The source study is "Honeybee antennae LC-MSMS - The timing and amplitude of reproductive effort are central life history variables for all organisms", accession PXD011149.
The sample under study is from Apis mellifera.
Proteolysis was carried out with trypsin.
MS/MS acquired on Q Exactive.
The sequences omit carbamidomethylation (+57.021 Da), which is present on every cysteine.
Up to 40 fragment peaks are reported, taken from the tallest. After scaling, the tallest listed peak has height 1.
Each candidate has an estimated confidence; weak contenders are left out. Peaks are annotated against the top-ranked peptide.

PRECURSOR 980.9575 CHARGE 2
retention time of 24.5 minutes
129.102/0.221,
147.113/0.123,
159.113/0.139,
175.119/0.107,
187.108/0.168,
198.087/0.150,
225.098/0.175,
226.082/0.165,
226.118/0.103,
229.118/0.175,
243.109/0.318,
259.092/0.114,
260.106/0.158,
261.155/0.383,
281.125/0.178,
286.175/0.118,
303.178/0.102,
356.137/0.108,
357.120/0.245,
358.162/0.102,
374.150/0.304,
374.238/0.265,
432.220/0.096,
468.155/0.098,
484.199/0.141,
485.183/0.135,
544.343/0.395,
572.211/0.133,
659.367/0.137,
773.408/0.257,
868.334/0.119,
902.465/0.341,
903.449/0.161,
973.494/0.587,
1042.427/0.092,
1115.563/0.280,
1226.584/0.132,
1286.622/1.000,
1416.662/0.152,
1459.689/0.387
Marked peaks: 147.113 -> y1, 261.155 -> y2, 374.238 -> y3, 544.343 -> y5, 659.367 -> y6, 773.408 -> y7, 902.465 -> y8, 1115.563 -> y10, 1459.689 -> y13, 243.109 -> b2, 374.150 -> b3, 129.102 -> y1-H2O, 1226.584 -> y11-NH3, 225.098 -> b2-H2O, 226.082 -> b2-NH3, 356.137 -> b3-H2O, 357.120 -> b3-NH3, 484.199 -> b4-H2O, 485.183 -> b4-NH3, 572.211 -> b5-NH3, 1042.427 -> b9-NH3, 229.118 -> internal VE, 260.106 -> internal MQ
Interpretation: QNMQSEQNVENDGLLNK (confidence 0.99)
Modified residues: none | Monoisotopic mass: 1959.8956 Da | Mass error: +2.5 ppm | Bond coverage: 11 of 16 | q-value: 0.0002 | From protein: DnaJ homolog l(2)tid, mitochondrial (LOC411359, A0A7M7H7L3) | Protein's organism: Apis mellifera | Observed mass: 1959.900 Da
Probably mixed in: SVVEEEPSEPTTIEEQR/2 at m/z 979.96, with 175.119 -> y1, 187.108 -> b2, 286.175 -> b3, 303.178 -> y2, 432.220 -> y3, 973.494 -> y8, 1286.622 -> y11